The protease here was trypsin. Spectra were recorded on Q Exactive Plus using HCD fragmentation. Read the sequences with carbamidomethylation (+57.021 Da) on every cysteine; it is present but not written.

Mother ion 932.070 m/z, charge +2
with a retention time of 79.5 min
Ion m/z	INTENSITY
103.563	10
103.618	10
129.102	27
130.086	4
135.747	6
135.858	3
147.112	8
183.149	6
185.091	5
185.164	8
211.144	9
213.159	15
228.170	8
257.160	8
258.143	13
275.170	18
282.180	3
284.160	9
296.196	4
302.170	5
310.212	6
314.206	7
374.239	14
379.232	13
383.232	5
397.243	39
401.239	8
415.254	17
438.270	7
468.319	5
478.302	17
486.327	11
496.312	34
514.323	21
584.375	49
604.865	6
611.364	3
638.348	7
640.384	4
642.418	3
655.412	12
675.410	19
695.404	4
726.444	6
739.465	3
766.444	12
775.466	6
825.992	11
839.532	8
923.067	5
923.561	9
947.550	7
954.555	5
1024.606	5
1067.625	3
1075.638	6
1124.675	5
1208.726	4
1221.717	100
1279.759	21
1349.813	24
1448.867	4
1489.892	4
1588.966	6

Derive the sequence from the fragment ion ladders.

The 2+ precursor at m/z 932.070 corresponds to a neutral mass of 1862.125 Da.

The y series goes from the C-terminus, and its starting value is water plus a proton (19.018):
y1 147.112: +128.094 = K
y2 275.170: +128.058 = Q
y3 374.239: +99.069 = V
y5 584.375: +210.136 = a gap that fits L/I + P (order open)
y6 655.412: +71.037 = A
y7 726.444: +71.032 = A
y8 839.532: +113.088 = L/I
y9 954.555: +115.023 = D
y11 1124.675: +170.120 = a gap that fits A + V, or G + L/I (order open)
y12 1221.717: +97.042 = P
y13 1349.813: +128.096 = K
From the final y ion to the full peptide (MH+): 513.32 = residues not identified by this step

b series, reading in from the N-terminus, initial value a proton (1.007):
b2 213.159: +212.152 = a gap that fits L/I + V (order open)
b3 314.206: +101.047 = T
b4 415.254: +101.048 = T
b5 514.323: +99.069 = V
b6 642.418: +128.095 = K
b7 739.465: +97.047 = P
b 1024.606: +285.141 = a gap that fits E + R, or V + W (order open)
b 1208.726: +184.120 = a gap that fits A + L/I (order open)
b 1279.759: +71.033 = A
b 1489.892: +210.133 = a gap that fits L/I + P (order open)
b 1588.966: +99.074 = V
Final b -> MH+ less water: 256.16 = a gap that fits K + Q (order open)

These singly charged ions give only part of the sequence: [gap 212.152]TTVKP[gap 170.120]DLAA[gap 210.133]VQK. Read L as L or I.

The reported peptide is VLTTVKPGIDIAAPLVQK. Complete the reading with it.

212.152 = VL (calculated 212.152)
170.120 = GI (calculated 170.106)
210.133 = PL (calculated 210.137)
Peptide mass: 1862.124 Da (calculated).

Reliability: 0.99
Fragment assignments: 1221.717 = y(12); 584.375 = y(5); 397.243 = b(4)-18; 496.312 = b(5)-18; 129.102 = y(1)-18; 1349.813 = y(13); 1279.759 = b(13); 514.323 = b(5); 675.410 = y(13)(2+); 275.170 = y(2); 415.254 = b(4); 213.159 = b(2); 374.239 = y(3); 258.143 = y(2)-17; 655.412 = y(6); 825.992 = y(16)(2+); 486.327 = a(5); 284.160 = internal TTV-18; 211.144 = internal PL; 923.561 = precursor-17(2+); 228.170 = internal VK; 185.164 = a(2); 147.112 = y(1); 839.532 = y(8); 257.160 = y(2)-18; 314.206 = b(3); 438.270 = internal PLVQ; 310.212 = internal PLV; 726.444 = y(7); 183.149 = internal PL-28; 1588.966 = b(16); 604.865 = b(12)(2+); 775.466 = y(15)(2+); 954.555 = y(9); 1024.606 = b(10); 1124.675 = y(11); 302.170 = internal TTV; 923.067 = precursor-18(2+); 640.384 = b(13)(2+); 1489.892 = b(15); 1208.726 = b(12); 296.196 = b(3)-18; 130.086 = y(1)-17; 642.418 = b(6); 611.364 = y(12)(2+); 739.465 = b(7); 282.180 = internal APL